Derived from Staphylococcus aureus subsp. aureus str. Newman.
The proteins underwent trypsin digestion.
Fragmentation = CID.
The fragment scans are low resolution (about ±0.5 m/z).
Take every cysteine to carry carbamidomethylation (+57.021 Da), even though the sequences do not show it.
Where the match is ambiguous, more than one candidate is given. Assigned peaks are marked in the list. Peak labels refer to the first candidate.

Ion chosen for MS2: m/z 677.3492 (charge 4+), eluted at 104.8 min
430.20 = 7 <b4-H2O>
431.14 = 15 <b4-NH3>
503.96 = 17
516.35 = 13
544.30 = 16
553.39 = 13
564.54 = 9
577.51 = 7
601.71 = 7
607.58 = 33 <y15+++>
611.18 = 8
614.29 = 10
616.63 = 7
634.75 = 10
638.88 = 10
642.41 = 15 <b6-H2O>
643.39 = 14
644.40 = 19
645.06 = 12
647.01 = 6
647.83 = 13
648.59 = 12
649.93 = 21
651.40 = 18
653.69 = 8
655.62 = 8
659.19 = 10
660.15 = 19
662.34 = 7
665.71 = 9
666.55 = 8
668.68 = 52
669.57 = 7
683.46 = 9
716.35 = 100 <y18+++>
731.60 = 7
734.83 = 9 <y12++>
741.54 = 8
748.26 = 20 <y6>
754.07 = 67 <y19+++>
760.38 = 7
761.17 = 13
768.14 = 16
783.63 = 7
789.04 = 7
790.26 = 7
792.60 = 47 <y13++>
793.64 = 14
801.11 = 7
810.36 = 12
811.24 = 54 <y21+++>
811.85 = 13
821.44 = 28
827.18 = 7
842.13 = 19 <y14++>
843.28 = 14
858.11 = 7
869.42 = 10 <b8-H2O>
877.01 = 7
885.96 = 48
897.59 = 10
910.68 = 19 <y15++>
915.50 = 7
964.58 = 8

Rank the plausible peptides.
QFGDIVVQHVDQLTLQHACEQLK - 0.99

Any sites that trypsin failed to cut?
None present.

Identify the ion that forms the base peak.
At m/z 716.35: y18+++, corresponding to the last 18 residues (VVQHVDQLTLQHACEQLK), charge 3+.

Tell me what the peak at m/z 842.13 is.
m/z 842.13 is y14++: the last 14 residues (VDQLTLQHACEQLK), charge 2+.